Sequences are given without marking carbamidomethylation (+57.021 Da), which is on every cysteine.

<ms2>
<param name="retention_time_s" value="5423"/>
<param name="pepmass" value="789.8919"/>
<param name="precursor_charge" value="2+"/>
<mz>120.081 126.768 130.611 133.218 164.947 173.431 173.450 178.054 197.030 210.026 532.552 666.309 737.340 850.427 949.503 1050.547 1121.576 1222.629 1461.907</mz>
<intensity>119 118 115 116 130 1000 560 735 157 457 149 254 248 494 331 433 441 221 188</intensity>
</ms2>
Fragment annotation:
- y(5)+, 666.309
- y(6)+, 737.340
- y(7)+, 850.427
- y(8)+, 949.503
- y(9)+, 1050.547
- y(10)+, 1121.576
- y(11)+, 1222.629
Match: GGNQTATVIALCSMR 99%
Modified residues: only the fixed ones; Elemental formula: C63H111N21O22S2; Theoretical neutral mass: 1577.7654 Da; Mass error: +2.4 ppm; Backbone bonds with an ion: 7 of 14; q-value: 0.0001; Protein match: Outer dynein arm-docking complex subunit 2 (Odad2, B2RY50); Position in protein: 456-470; Species: Mus musculus

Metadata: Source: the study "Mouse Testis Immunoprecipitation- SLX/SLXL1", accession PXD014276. Sample: Mus musculus. Protease: trypsin. Ions fragmented via HCD.